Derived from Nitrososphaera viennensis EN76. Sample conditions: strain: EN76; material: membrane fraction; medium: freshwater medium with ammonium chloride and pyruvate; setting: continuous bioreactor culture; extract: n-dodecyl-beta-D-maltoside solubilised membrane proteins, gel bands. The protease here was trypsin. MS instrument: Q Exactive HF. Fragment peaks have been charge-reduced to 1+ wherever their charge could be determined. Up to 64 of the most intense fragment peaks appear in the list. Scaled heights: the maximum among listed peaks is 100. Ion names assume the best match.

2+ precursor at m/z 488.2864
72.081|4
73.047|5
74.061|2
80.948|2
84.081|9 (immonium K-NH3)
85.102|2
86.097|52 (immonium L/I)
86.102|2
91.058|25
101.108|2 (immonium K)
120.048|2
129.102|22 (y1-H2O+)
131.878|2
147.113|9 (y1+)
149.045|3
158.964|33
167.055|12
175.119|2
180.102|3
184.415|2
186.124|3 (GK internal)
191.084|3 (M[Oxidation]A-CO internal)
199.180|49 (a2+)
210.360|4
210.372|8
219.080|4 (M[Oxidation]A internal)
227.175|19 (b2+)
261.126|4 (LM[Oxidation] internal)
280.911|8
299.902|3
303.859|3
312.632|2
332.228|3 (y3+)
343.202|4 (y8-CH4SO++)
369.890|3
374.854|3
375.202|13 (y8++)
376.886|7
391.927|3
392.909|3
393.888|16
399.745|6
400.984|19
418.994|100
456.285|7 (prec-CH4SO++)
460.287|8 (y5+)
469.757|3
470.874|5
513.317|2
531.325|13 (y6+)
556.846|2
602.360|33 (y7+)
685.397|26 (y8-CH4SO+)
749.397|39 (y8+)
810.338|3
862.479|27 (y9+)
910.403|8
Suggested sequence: LLM[Oxidation]AAGAGKK
Probability: 0.99
Modifications: oxidation on M3; Calculated monoisotopic mass: 974.5583 Da; Precursor mass error: -0.0 ppm; Share of listed intensity explained: 53%; Bonds covered: 7 of 9; Protein's organism: Nitrososphaera viennensis; Residues whose order the peaks leave open: G6-A7, G8-K9